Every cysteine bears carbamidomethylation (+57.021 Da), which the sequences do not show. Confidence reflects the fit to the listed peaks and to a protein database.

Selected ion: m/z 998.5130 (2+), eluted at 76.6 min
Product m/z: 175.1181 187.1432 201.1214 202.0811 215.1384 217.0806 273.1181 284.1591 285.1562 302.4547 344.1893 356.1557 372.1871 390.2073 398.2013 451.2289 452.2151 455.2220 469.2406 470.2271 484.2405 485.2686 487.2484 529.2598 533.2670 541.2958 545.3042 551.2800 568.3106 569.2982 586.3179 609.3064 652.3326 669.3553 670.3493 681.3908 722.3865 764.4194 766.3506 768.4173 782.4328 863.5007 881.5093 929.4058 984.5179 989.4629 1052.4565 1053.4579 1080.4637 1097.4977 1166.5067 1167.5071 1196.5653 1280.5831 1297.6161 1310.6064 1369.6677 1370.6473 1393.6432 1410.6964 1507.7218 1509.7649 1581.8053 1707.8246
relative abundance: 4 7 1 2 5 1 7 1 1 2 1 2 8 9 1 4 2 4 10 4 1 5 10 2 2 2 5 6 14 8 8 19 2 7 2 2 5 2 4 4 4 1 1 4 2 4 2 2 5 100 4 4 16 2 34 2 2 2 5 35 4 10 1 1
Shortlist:
1. TISNAVITVPAYFNDSQR (confidence 99%)
PTMs: none; Formula: C88H138N24O29; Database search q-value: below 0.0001; From protein: Heat shock 70 kDa protein cognate 4 (100120280, A0A7M7GD64); Residues: 138-155; Organism: Nasonia vitripennis
Assignments: 1097.4977 = y9, 1410.6964 = y12, 1297.6161 = y11, 1196.5653 = y10, 568.3106 = b6-H2O, 1509.7649 = y13, 469.2406 = b5-H2O, 487.2484 = b5, 390.2073 = y3, 372.1871 = SNAV internal, 586.3179 = b6, 273.1181 = SNA internal, 187.1432 = a2, 215.1384 = b2, 1080.4637 = y9-NH3, 470.2271 = b5-NH3, 766.3506 = y6, 782.4328 = b8-H2O, 175.1181 = y1, 929.4058 = y7, 202.0811 = SN internal, 681.3908 = b7-H2O, 1280.5831 = y11-NH3, 285.1562 = NAV internal, 881.5093 = b9-H2O, 284.1591 = b3-H2O, 398.2013 = b4-H2O, 201.1214 = IS internal
Another precursor seems to contribute: SEIQAVEQQYVIPAM(ox)FK/2 at m/z 999.00, with 217.0806 = b2, 529.2598 = b5, 609.3064 = y5, 722.3865 = y6, 984.5179 = y8

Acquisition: This sample is of Nasonia vitripennis origin. The peptides come from proteins digested with trypsin. Source instrument: Q Exactive HF.